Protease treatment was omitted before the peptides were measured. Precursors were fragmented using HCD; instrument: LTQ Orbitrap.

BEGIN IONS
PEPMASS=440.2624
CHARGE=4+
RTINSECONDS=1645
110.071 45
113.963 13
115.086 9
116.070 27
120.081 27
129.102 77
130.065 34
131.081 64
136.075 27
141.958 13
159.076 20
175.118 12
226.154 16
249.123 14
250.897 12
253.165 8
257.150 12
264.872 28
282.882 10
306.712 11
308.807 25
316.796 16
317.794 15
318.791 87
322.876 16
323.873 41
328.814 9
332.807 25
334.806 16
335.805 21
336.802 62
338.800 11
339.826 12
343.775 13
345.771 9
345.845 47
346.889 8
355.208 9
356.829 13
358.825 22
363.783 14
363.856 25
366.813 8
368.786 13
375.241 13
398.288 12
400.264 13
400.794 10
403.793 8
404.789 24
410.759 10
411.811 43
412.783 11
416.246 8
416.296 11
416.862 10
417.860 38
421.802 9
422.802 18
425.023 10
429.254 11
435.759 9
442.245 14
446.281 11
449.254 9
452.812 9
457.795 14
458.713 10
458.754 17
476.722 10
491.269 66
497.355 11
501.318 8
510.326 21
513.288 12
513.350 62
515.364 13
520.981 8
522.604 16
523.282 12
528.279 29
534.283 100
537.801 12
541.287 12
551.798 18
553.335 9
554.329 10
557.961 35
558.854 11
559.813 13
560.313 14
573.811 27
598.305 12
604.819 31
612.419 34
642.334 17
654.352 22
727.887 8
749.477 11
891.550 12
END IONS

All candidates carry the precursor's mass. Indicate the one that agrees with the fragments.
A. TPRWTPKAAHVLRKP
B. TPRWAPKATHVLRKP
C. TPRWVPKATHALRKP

A (TPRWTPKAAHVLRKP). b and y ions that find a matching peak: 16 for A, 10 for B and 5 for C.

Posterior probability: 99%
Ions assigned: 110.071 (H immonium); 116.070 (y1); 226.154 (y2-18); 306.712 (y5^2); 355.208 (b3); 375.241 (y6^2); 400.264 (y3); 410.759 (y7^2); 435.759 (prec-18^4); 446.281 (y8^2); 510.326 (y9^2); 513.350 (y4); 523.282 (b4-18); 541.287 (b4); 558.854 (y10^2); 573.811 (b10^2); 612.419 (y5); 642.334 (b5); 749.477 (y6); 891.550 (y8)